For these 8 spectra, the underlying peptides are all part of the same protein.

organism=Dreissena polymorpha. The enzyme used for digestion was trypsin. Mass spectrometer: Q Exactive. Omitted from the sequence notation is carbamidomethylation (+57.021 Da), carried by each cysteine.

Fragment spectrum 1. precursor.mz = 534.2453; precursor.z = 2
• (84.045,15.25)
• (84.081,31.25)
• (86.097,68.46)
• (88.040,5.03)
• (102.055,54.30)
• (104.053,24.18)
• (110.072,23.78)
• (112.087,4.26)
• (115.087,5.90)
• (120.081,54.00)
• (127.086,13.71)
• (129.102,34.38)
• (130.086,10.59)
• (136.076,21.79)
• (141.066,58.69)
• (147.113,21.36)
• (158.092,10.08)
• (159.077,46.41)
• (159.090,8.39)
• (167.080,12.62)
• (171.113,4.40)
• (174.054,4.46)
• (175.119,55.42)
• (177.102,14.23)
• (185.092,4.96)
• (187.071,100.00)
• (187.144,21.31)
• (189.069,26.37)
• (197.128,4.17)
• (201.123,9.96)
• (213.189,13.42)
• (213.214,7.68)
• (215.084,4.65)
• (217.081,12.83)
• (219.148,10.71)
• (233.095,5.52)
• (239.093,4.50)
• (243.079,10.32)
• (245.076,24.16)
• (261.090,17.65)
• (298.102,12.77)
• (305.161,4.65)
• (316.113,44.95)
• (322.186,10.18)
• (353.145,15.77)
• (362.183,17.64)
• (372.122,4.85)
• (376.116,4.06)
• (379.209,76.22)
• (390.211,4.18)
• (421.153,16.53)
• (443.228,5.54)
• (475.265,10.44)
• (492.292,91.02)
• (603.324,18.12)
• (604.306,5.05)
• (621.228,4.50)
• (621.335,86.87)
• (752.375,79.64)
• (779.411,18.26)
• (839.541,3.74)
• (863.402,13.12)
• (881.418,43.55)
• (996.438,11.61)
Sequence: ADEMELGFR
P(correct): 0.99
Fragment matches:
• (84.045,15.25) = immonium E-H2O
• (84.081,31.25) = unassigned
• (86.097,68.46) = immonium L/I
• (88.040,5.03) = immonium D
• (102.055,54.30) = immonium E
• (104.053,24.18) = immonium M
• (110.072,23.78) = unassigned
• (112.087,4.26) = immonium R-NH3
• (115.087,5.90) = unassigned
• (120.081,54.00) = immonium F
• (127.086,13.71) = unassigned
• (129.102,34.38) = unassigned
• (130.086,10.59) = unassigned
• (136.076,21.79) = unassigned
• (141.066,58.69) = unassigned
• (147.113,21.36) = unassigned
• (158.092,10.08) = y1-NH3
• (159.077,46.41) = a2
• (159.090,8.39) = unassigned
• (167.080,12.62) = unassigned
• (171.113,4.40) = internal LG
• (174.054,4.46) = unassigned
• (175.119,55.42) = y1
• (177.102,14.23) = unassigned
• (185.092,4.96) = unassigned
• (187.071,100.00) = b2
• (187.144,21.31) = unassigned
• (189.069,26.37) = unassigned
• (197.128,4.17) = unassigned
• (201.123,9.96) = unassigned
• (213.189,13.42) = unassigned
• (213.214,7.68) = unassigned
• (215.084,4.65) = unassigned
• (217.081,12.83) = internal DE-CO
• (219.148,10.71) = unassigned
• (233.095,5.52) = internal EM-CO
• (239.093,4.50) = unassigned
• (243.079,10.32) = internal EM-H2O
• (245.076,24.16) = internal DE
• (261.090,17.65) = internal EM
• (298.102,12.77) = b3-H2O
• (305.161,4.65) = y2-NH3
• (316.113,44.95) = b3
• (322.186,10.18) = y2
• (353.145,15.77) = unassigned
• (362.183,17.64) = y3-NH3
• (372.122,4.85) = unassigned
• (376.116,4.06) = internal DEM
• (379.209,76.22) = y3
• (390.211,4.18) = unassigned
• (421.153,16.53) = unassigned
• (443.228,5.54) = unassigned
• (475.265,10.44) = y4-NH3
• (492.292,91.02) = y4
• (603.324,18.12) = y5-H2O
• (604.306,5.05) = y5-NH3
• (621.228,4.50) = unassigned
• (621.335,86.87) = y5
• (752.375,79.64) = y6
• (779.411,18.26) = unassigned
• (839.541,3.74) = unassigned
• (863.402,13.12) = y7-H2O
• (881.418,43.55) = y7
• (996.438,11.61) = y8

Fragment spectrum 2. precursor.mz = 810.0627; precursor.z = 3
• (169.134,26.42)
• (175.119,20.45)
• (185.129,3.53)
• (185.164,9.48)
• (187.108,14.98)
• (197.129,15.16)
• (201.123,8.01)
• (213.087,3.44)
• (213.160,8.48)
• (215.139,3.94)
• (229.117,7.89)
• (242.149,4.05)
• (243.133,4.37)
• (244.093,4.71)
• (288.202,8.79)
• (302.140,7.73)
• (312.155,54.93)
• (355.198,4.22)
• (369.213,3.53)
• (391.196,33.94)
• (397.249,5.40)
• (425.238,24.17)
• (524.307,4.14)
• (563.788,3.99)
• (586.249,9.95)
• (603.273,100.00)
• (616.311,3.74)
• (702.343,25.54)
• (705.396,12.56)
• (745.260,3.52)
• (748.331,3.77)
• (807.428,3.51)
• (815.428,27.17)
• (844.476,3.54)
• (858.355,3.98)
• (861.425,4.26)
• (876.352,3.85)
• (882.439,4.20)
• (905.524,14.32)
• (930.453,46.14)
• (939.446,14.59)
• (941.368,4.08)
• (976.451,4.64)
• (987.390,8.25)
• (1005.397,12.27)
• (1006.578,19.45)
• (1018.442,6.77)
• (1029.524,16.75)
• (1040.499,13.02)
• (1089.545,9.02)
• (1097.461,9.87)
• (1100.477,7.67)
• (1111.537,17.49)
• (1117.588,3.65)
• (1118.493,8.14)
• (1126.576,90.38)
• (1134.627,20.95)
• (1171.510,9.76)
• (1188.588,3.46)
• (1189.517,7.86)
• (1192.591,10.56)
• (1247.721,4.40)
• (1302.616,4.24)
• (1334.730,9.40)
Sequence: GGESDSETIELALPVDLVPDSER
P(correct): 0.99
Fragment matches:
• (169.134,26.42) = internal PV-CO
• (175.119,20.45) = y1
• (185.129,3.53) = internal LA
• (185.164,9.48) = internal LV-CO
• (187.108,14.98) = unassigned
• (197.129,15.16) = internal PV
• (201.123,8.01) = internal DL-CO
• (213.087,3.44) = internal PD
• (213.160,8.48) = internal LV
• (215.139,3.94) = internal TI
• (229.117,7.89) = internal DL
• (242.149,4.05) = unassigned
• (243.133,4.37) = internal IE
• (244.093,4.71) = b3
• (288.202,8.79) = unassigned
• (302.140,7.73) = y5^2
• (312.155,54.93) = internal PVD
• (355.198,4.22) = unassigned
• (369.213,3.53) = unassigned
• (391.196,33.94) = y3
• (397.249,5.40) = unassigned
• (425.238,24.17) = internal LPVD
• (524.307,4.14) = internal PVDLV
• (563.788,3.99) = y10^2
• (586.249,9.95) = y5-NH3
• (603.273,100.00) = y5
• (616.311,3.74) = unassigned
• (702.343,25.54) = y6
• (705.396,12.56) = unassigned
• (745.260,3.52) = b8-H2O
• (748.331,3.77) = unassigned
• (807.428,3.51) = unassigned
• (815.428,27.17) = y7
• (844.476,3.54) = unassigned
• (858.355,3.98) = b9-H2O
• (861.425,4.26) = unassigned
• (876.352,3.85) = b9
• (882.439,4.20) = unassigned
• (905.524,14.32) = unassigned
• (930.453,46.14) = y8
• (939.446,14.59) = unassigned
• (941.368,4.08) = unassigned
• (976.451,4.64) = unassigned
• (987.390,8.25) = b10-H2O
• (1005.397,12.27) = b10
• (1006.578,19.45) = unassigned
• (1018.442,6.77) = unassigned
• (1029.524,16.75) = y9
• (1040.499,13.02) = unassigned
• (1089.545,9.02) = unassigned
• (1097.461,9.87) = unassigned
• (1100.477,7.67) = b11-H2O
• (1111.537,17.49) = unassigned
• (1117.588,3.65) = unassigned
• (1118.493,8.14) = b11
• (1126.576,90.38) = y10
• (1134.627,20.95) = unassigned
• (1171.510,9.76) = b12-H2O
• (1188.588,3.46) = unassigned
• (1189.517,7.86) = b12
• (1192.591,10.56) = unassigned
• (1247.721,4.40) = unassigned
• (1302.616,4.24) = b13
• (1334.730,9.40) = unassigned

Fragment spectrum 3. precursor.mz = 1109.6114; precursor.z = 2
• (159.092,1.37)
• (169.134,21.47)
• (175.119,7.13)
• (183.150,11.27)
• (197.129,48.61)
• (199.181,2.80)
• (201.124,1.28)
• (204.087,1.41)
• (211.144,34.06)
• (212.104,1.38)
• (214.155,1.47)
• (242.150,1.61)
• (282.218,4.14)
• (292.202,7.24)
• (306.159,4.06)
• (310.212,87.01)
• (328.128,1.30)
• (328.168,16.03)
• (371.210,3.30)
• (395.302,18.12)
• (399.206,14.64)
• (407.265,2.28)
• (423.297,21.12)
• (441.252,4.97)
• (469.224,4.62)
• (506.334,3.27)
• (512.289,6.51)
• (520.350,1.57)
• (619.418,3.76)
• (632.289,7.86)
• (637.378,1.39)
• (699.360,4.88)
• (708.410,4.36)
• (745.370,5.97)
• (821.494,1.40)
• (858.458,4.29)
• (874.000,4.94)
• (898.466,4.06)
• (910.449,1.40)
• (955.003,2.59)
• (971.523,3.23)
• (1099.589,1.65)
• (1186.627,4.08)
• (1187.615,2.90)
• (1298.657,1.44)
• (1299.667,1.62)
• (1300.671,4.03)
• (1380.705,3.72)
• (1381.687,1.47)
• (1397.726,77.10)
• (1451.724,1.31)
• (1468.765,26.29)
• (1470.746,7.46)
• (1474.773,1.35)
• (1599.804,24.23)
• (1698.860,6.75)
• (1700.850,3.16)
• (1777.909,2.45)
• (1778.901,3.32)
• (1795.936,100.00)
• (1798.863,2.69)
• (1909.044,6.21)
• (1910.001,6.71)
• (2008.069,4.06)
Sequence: IPVLPVMAPNSQLLLYYMR
P(correct): 0.99
Fragment matches:
• (159.092,1.37) = unassigned
• (169.134,21.47) = internal PV-CO
• (175.119,7.13) = y1
• (183.150,11.27) = a2
• (197.129,48.61) = internal PV
• (199.181,2.80) = unassigned
• (201.124,1.28) = unassigned
• (204.087,1.41) = unassigned
• (211.144,34.06) = b2
• (212.104,1.38) = internal PN
• (214.155,1.47) = internal QL-CO
• (242.150,1.61) = internal QL
• (282.218,4.14) = a3
• (292.202,7.24) = b3-H2O
• (306.159,4.06) = y2
• (310.212,87.01) = b3
• (328.128,1.30) = unassigned
• (328.168,16.03) = internal PVM
• (371.210,3.30) = unassigned
• (395.302,18.12) = a4
• (399.206,14.64) = internal PVMA
• (407.265,2.28) = internal PVLP
• (423.297,21.12) = b4
• (441.252,4.97) = internal LPVM
• (469.224,4.62) = y3
• (506.334,3.27) = internal PVLPV
• (512.289,6.51) = unassigned
• (520.350,1.57) = b5
• (619.418,3.76) = b6
• (632.289,7.86) = y4
• (637.378,1.39) = internal PVLPVM
• (699.360,4.88) = y11^2
• (708.410,4.36) = unassigned
• (745.370,5.97) = y5
• (821.494,1.40) = b8
• (858.458,4.29) = y6
• (874.000,4.94) = unassigned
• (898.466,4.06) = y15^2
• (910.449,1.40) = unassigned
• (955.003,2.59) = y16^2
• (971.523,3.23) = unassigned
• (1099.589,1.65) = y8
• (1186.627,4.08) = y9
• (1187.615,2.90) = unassigned
• (1298.657,1.44) = unassigned
• (1299.667,1.62) = unassigned
• (1300.671,4.03) = y10
• (1380.705,3.72) = y11-NH3
• (1381.687,1.47) = unassigned
• (1397.726,77.10) = y11
• (1451.724,1.31) = y12-NH3
• (1468.765,26.29) = y12
• (1470.746,7.46) = unassigned
• (1474.773,1.35) = unassigned
• (1599.804,24.23) = y13
• (1698.860,6.75) = y14
• (1700.850,3.16) = unassigned
• (1777.909,2.45) = y15-H2O
• (1778.901,3.32) = y15-NH3
• (1795.936,100.00) = y15
• (1798.863,2.69) = unassigned
• (1909.044,6.21) = unassigned
• (1910.001,6.71) = unassigned
• (2008.069,4.06) = y17

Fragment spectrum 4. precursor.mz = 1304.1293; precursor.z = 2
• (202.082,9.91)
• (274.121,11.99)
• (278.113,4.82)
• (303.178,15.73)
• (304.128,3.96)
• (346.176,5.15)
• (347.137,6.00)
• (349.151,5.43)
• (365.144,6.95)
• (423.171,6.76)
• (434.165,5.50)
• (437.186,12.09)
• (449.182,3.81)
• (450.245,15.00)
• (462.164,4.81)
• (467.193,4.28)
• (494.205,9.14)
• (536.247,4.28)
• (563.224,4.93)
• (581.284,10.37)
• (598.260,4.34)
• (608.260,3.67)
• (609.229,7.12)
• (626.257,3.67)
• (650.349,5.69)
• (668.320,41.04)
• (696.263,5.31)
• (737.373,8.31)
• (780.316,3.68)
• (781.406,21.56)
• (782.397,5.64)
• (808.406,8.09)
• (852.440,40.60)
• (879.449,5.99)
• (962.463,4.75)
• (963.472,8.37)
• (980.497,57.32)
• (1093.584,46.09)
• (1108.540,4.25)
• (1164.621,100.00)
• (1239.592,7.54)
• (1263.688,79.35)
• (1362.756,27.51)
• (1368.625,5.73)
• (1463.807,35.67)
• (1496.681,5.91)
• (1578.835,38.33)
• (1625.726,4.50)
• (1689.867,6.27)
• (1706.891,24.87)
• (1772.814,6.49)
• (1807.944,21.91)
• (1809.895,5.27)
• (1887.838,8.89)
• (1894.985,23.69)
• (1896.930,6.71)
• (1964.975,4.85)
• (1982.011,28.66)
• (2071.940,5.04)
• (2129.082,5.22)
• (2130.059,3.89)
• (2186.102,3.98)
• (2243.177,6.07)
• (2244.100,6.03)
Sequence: NSYGGFSSTQDTVVALQALSMFGAR
P(correct): 0.99
Fragment matches:
• (202.082,9.91) = b2
• (274.121,11.99) = unassigned
• (278.113,4.82) = internal YGG
• (303.178,15.73) = y3
• (304.128,3.96) = unassigned
• (346.176,5.15) = unassigned
• (347.137,6.00) = b3-H2O
• (349.151,5.43) = internal GGFS
• (365.144,6.95) = b3
• (423.171,6.76) = internal SMFG
• (434.165,5.50) = unassigned
• (437.186,12.09) = unassigned
• (449.182,3.81) = unassigned
• (450.245,15.00) = y4
• (462.164,4.81) = b5-NH3
• (467.193,4.28) = unassigned
• (494.205,9.14) = unassigned
• (536.247,4.28) = unassigned
• (563.224,4.93) = unassigned
• (581.284,10.37) = y5
• (598.260,4.34) = a6
• (608.260,3.67) = unassigned
• (609.229,7.12) = b6-NH3
• (626.257,3.67) = b6
• (650.349,5.69) = unassigned
• (668.320,41.04) = y6
• (696.263,5.31) = b7-NH3
• (737.373,8.31) = unassigned
• (780.316,3.68) = unassigned
• (781.406,21.56) = y7
• (782.397,5.64) = unassigned
• (808.406,8.09) = unassigned
• (852.440,40.60) = y8
• (879.449,5.99) = unassigned
• (962.463,4.75) = unassigned
• (963.472,8.37) = y9-NH3
• (980.497,57.32) = y9
• (1093.584,46.09) = y10
• (1108.540,4.25) = unassigned
• (1164.621,100.00) = y11
• (1239.592,7.54) = unassigned
• (1263.688,79.35) = y12
• (1362.756,27.51) = y13
• (1368.625,5.73) = unassigned
• (1463.807,35.67) = y14
• (1496.681,5.91) = b15-H2O
• (1578.835,38.33) = y15
• (1625.726,4.50) = unassigned
• (1689.867,6.27) = y16-NH3
• (1706.891,24.87) = y16
• (1772.814,6.49) = unassigned
• (1807.944,21.91) = y17
• (1809.895,5.27) = unassigned
• (1887.838,8.89) = unassigned
• (1894.985,23.69) = y18
• (1896.930,6.71) = unassigned
• (1964.975,4.85) = y19-NH3
• (1982.011,28.66) = y19
• (2071.940,5.04) = unassigned
• (2129.082,5.22) = y20
• (2130.059,3.89) = unassigned
• (2186.102,3.98) = y21
• (2243.177,6.07) = unassigned
• (2244.100,6.03) = unassigned
Probably mixed in: LCYVALDFEQEMQTAASSSSLEK [z=2] - 274.121 [b2]; 437.186 [b3]; 737.373 [y7]; 808.406 [y8]; 879.449 [y9]; 1239.592 [y12]; 1368.625 [b11]; 1625.726 [y15]; 1772.814 [y16]; 1887.838 [y17]; 2071.940 [y19]

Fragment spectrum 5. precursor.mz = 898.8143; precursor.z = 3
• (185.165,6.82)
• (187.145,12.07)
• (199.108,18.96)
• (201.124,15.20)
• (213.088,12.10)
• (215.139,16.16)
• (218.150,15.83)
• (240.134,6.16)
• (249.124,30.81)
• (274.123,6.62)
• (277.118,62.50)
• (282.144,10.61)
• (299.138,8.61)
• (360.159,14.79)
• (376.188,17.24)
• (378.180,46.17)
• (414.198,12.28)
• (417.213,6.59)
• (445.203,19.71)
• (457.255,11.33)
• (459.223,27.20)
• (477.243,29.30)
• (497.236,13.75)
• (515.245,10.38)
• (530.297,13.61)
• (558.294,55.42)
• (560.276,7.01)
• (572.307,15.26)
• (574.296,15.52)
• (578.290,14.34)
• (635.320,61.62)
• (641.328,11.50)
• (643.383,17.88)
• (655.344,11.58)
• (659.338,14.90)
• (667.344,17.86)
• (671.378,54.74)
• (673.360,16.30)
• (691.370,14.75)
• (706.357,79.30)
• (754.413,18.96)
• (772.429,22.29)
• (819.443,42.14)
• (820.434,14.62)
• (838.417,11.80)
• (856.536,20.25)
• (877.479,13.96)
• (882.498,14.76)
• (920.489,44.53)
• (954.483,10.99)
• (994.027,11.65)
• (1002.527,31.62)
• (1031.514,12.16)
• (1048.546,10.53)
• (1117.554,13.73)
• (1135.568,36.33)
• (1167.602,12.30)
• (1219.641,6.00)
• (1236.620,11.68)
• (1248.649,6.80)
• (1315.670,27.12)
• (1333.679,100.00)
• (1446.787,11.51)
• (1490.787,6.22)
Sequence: FEVTITPPSYLLPTSQTIAGTVCAK
P(correct): 0.90
Fragment matches:
• (185.165,6.82) = unassigned
• (187.145,12.07) = internal TI-CO
• (199.108,18.96) = internal TP
• (201.124,15.20) = y2-NH3
• (213.088,12.10) = unassigned
• (215.139,16.16) = internal TI
• (218.150,15.83) = y2
• (240.134,6.16) = unassigned
• (249.124,30.81) = a2
• (274.123,6.62) = unassigned
• (277.118,62.50) = b2
• (282.144,10.61) = internal PPS
• (299.138,8.61) = unassigned
• (360.159,14.79) = unassigned
• (376.188,17.24) = b3
• (378.180,46.17) = y3
• (414.198,12.28) = internal PTSQ
• (417.213,6.59) = unassigned
• (445.203,19.71) = unassigned
• (457.255,11.33) = unassigned
• (459.223,27.20) = b4-H2O
• (477.243,29.30) = unassigned
• (497.236,13.75) = unassigned
• (515.245,10.38) = internal PTSQT
• (530.297,13.61) = unassigned
• (558.294,55.42) = internal PPSYL
• (560.276,7.01) = unassigned
• (572.307,15.26) = b5-H2O
• (574.296,15.52) = unassigned
• (578.290,14.34) = y5
• (635.320,61.62) = y6
• (641.328,11.50) = unassigned
• (643.383,17.88) = unassigned
• (655.344,11.58) = unassigned
• (659.338,14.90) = unassigned
• (667.344,17.86) = y13^2
• (671.378,54.74) = internal PPSYLL
• (673.360,16.30) = b6-H2O
• (691.370,14.75) = b6
• (706.357,79.30) = y7
• (754.413,18.96) = unassigned
• (772.429,22.29) = unassigned
• (819.443,42.14) = y8
• (820.434,14.62) = unassigned
• (838.417,11.80) = unassigned
• (856.536,20.25) = unassigned
• (877.479,13.96) = unassigned
• (882.498,14.76) = unassigned
• (920.489,44.53) = y9
• (954.483,10.99) = b9-H2O
• (994.027,11.65) = y19-NH3^2
• (1002.527,31.62) = y19^2
• (1031.514,12.16) = y10-NH3
• (1048.546,10.53) = y10
• (1117.554,13.73) = b10-H2O
• (1135.568,36.33) = b10
• (1167.602,12.30) = unassigned
• (1219.641,6.00) = unassigned
• (1236.620,11.68) = y12
• (1248.649,6.80) = b11
• (1315.670,27.12) = y13-H2O
• (1333.679,100.00) = y13
• (1446.787,11.51) = unassigned
• (1490.787,6.22) = unassigned

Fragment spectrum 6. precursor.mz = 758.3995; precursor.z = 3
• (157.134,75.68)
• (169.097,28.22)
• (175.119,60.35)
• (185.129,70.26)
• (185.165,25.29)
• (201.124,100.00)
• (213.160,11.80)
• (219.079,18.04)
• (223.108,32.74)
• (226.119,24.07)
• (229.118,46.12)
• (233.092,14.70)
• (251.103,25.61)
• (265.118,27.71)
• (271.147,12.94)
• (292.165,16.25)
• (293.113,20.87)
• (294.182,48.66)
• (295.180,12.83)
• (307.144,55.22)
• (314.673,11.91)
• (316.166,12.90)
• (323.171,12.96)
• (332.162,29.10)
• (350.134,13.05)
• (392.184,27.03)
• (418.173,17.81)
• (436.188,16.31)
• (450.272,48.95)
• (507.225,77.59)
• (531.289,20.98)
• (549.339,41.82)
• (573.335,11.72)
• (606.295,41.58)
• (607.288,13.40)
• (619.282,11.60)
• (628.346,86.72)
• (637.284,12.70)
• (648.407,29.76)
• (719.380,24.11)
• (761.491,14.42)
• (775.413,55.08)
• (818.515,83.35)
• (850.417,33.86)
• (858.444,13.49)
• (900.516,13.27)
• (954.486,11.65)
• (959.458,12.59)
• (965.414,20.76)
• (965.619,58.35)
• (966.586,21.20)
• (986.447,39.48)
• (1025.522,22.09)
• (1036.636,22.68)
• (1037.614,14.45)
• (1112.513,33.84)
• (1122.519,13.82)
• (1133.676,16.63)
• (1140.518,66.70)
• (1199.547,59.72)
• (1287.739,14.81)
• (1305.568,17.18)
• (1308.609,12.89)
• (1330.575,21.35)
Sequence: YSVYKTEDPGPAFGLVVGVFK
P(correct): 0.99
Fragment matches:
• (157.134,75.68) = unassigned
• (169.097,28.22) = unassigned
• (175.119,60.35) = unassigned
• (185.129,70.26) = unassigned
• (185.165,25.29) = unassigned
• (201.124,100.00) = unassigned
• (213.160,11.80) = unassigned
• (219.079,18.04) = unassigned
• (223.108,32.74) = a2
• (226.119,24.07) = internal GPA
• (229.118,46.12) = unassigned
• (233.092,14.70) = b2-H2O
• (251.103,25.61) = b2
• (265.118,27.71) = unassigned
• (271.147,12.94) = unassigned
• (292.165,16.25) = unassigned
• (293.113,20.87) = unassigned
• (294.182,48.66) = y2
• (295.180,12.83) = unassigned
• (307.144,55.22) = unassigned
• (314.673,11.91) = unassigned
• (316.166,12.90) = internal PAF
• (323.171,12.96) = internal PGPA
• (332.162,29.10) = b3-H2O
• (350.134,13.05) = unassigned
• (392.184,27.03) = unassigned
• (418.173,17.81) = unassigned
• (436.188,16.31) = unassigned
• (450.272,48.95) = y4
• (507.225,77.59) = unassigned
• (531.289,20.98) = unassigned
• (549.339,41.82) = y5
• (573.335,11.72) = unassigned
• (606.295,41.58) = unassigned
• (607.288,13.40) = unassigned
• (619.282,11.60) = b11^2
• (628.346,86.72) = unassigned
• (637.284,12.70) = unassigned
• (648.407,29.76) = y6
• (719.380,24.11) = unassigned
• (761.491,14.42) = y7
• (775.413,55.08) = unassigned
• (818.515,83.35) = y8
• (850.417,33.86) = unassigned
• (858.444,13.49) = unassigned
• (900.516,13.27) = unassigned
• (954.486,11.65) = unassigned
• (959.458,12.59) = unassigned
• (965.414,20.76) = unassigned
• (965.619,58.35) = unassigned
• (966.586,21.20) = unassigned
• (986.447,39.48) = b8
• (1025.522,22.09) = unassigned
• (1036.636,22.68) = unassigned
• (1037.614,14.45) = unassigned
• (1112.513,33.84) = unassigned
• (1122.519,13.82) = b10-H2O
• (1133.676,16.63) = y11
• (1140.518,66.70) = b10
• (1199.547,59.72) = unassigned
• (1287.739,14.81) = y13
• (1305.568,17.18) = unassigned
• (1308.609,12.89) = b12
• (1330.575,21.35) = unassigned

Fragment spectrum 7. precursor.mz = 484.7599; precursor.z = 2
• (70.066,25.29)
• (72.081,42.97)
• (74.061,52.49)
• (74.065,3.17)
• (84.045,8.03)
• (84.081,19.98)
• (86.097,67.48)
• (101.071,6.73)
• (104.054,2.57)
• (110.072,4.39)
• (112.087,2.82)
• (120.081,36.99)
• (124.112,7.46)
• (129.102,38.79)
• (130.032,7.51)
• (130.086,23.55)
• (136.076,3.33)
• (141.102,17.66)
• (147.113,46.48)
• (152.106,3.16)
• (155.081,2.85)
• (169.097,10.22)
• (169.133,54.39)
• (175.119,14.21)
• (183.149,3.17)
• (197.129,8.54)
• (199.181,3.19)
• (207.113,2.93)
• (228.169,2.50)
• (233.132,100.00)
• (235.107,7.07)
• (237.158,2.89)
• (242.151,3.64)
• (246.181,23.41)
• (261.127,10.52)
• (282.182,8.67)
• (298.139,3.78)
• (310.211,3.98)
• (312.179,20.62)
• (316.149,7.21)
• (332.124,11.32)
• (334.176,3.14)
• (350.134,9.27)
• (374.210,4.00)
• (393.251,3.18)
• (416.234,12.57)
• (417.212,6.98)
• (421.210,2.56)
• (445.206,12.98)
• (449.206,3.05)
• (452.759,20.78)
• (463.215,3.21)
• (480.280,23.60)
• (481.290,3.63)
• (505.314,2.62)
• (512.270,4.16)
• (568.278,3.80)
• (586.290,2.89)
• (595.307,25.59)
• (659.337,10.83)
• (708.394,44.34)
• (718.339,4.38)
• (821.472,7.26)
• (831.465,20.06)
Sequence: M[+15.9949]ILDSFVK
P(correct): 0.99
Fragment matches:
• (70.066,25.29) = unassigned
• (72.081,42.97) = immonium V
• (74.061,52.49) = unassigned
• (74.065,3.17) = unassigned
• (84.045,8.03) = unassigned
• (84.081,19.98) = immonium K-NH3
• (86.097,67.48) = immonium L/I
• (101.071,6.73) = unassigned
• (104.054,2.57) = immonium M
• (110.072,4.39) = unassigned
• (112.087,2.82) = unassigned
• (120.081,36.99) = immonium F
• (124.112,7.46) = unassigned
• (129.102,38.79) = y1-H2O
• (130.032,7.51) = unassigned
• (130.086,23.55) = y1-NH3
• (136.076,3.33) = unassigned
• (141.102,17.66) = unassigned
• (147.113,46.48) = y1
• (152.106,3.16) = unassigned
• (155.081,2.85) = unassigned
• (169.097,10.22) = unassigned
• (169.133,54.39) = unassigned
• (175.119,14.21) = unassigned
• (183.149,3.17) = unassigned
• (197.129,8.54) = b2-CH4SO
• (199.181,3.19) = unassigned
• (207.113,2.93) = internal SF-CO
• (228.169,2.50) = y2-H2O
• (233.132,100.00) = a2
• (235.107,7.07) = internal SF
• (237.158,2.89) = unassigned
• (242.151,3.64) = unassigned
• (246.181,23.41) = y2
• (261.127,10.52) = b2
• (282.182,8.67) = unassigned
• (298.139,3.78) = internal LDS-H2O
• (310.211,3.98) = b3-CH4SO
• (312.179,20.62) = unassigned
• (316.149,7.21) = internal LDS
• (332.124,11.32) = internal DSF-H2O
• (334.176,3.14) = internal SFV
• (350.134,9.27) = internal DSF
• (374.210,4.00) = b3
• (393.251,3.18) = y3
• (416.234,12.57) = unassigned
• (417.212,6.98) = unassigned
• (421.210,2.56) = unassigned
• (445.206,12.98) = unassigned
• (449.206,3.05) = internal DSFV
• (452.759,20.78) = p-CH4SO^2
• (463.215,3.21) = internal LDSF
• (480.280,23.60) = y4
• (481.290,3.63) = unassigned
• (505.314,2.62) = unassigned
• (512.270,4.16) = b5-CH4SO
• (568.278,3.80) = unassigned
• (586.290,2.89) = unassigned
• (595.307,25.59) = y5
• (659.337,10.83) = b6-CH4SO
• (708.394,44.34) = y6
• (718.339,4.38) = unassigned
• (821.472,7.26) = y7
• (831.465,20.06) = unassigned

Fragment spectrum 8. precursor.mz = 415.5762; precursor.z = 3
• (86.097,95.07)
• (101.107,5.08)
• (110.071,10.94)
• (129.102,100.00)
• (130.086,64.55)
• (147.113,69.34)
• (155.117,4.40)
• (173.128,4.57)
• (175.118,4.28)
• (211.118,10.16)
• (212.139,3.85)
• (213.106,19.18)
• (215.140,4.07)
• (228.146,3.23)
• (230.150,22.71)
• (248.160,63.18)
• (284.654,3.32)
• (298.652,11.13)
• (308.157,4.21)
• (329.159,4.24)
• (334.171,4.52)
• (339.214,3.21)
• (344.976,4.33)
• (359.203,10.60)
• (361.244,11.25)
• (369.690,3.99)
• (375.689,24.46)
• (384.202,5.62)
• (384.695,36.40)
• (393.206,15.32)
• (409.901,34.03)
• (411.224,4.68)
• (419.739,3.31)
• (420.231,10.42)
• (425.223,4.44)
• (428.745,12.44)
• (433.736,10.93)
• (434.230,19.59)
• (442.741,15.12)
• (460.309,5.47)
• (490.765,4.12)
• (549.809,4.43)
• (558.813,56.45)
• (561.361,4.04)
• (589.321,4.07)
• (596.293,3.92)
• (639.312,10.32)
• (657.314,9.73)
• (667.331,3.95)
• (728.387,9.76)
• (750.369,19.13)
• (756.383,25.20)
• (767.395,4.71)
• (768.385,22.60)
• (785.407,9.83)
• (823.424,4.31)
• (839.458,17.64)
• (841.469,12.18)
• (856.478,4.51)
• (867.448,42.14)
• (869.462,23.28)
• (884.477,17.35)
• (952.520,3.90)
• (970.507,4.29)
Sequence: KARPCATVITK
P(correct): 0.99
Fragment matches:
• (86.097,95.07) = immonium L/I
• (101.107,5.08) = a1
• (110.071,10.94) = unassigned
• (129.102,100.00) = y1-H2O
• (130.086,64.55) = y1-NH3
• (147.113,69.34) = y1
• (155.117,4.40) = unassigned
• (173.128,4.57) = unassigned
• (175.118,4.28) = unassigned
• (211.118,10.16) = unassigned
• (212.139,3.85) = unassigned
• (213.106,19.18) = unassigned
• (215.140,4.07) = internal IT
• (228.146,3.23) = internal AR
• (230.150,22.71) = y2-H2O
• (248.160,63.18) = y2
• (284.654,3.32) = unassigned
• (298.652,11.13) = b5-NH3^2
• (308.157,4.21) = unassigned
• (329.159,4.24) = unassigned
• (334.171,4.52) = b6-NH3^2
• (339.214,3.21) = b3-NH3
• (344.976,4.33) = unassigned
• (359.203,10.60) = unassigned
• (361.244,11.25) = y3
• (369.690,3.99) = unassigned
• (375.689,24.46) = unassigned
• (384.202,5.62) = b7-H2O^2
• (384.695,36.40) = b7-NH3^2
• (393.206,15.32) = b7^2
• (409.901,34.03) = p-NH3^3
• (411.224,4.68) = unassigned
• (419.739,3.31) = unassigned
• (420.231,10.42) = unassigned
• (425.223,4.44) = unassigned
• (428.745,12.44) = unassigned
• (433.736,10.93) = b8-H2O^2
• (434.230,19.59) = b8-NH3^2
• (442.741,15.12) = b8^2
• (460.309,5.47) = y4
• (490.765,4.12) = b9-NH3^2
• (549.809,4.43) = b10^2
• (558.813,56.45) = y10^2
• (561.361,4.04) = y5
• (589.321,4.07) = unassigned
• (596.293,3.92) = b5-NH3
• (639.312,10.32) = unassigned
• (657.314,9.73) = unassigned
• (667.331,3.95) = b6-NH3
• (728.387,9.76) = unassigned
• (750.369,19.13) = unassigned
• (756.383,25.20) = unassigned
• (767.395,4.71) = b7-H2O
• (768.385,22.60) = b7-NH3
• (785.407,9.83) = b7
• (823.424,4.31) = unassigned
• (839.458,17.64) = unassigned
• (841.469,12.18) = unassigned
• (856.478,4.51) = a8
• (867.448,42.14) = b8-NH3
• (869.462,23.28) = unassigned
• (884.477,17.35) = b8
• (952.520,3.90) = unassigned
• (970.507,4.29) = unassigned

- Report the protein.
  Alpha-2-macroglobulin (DPMN_107739, A0A9D4K7I7).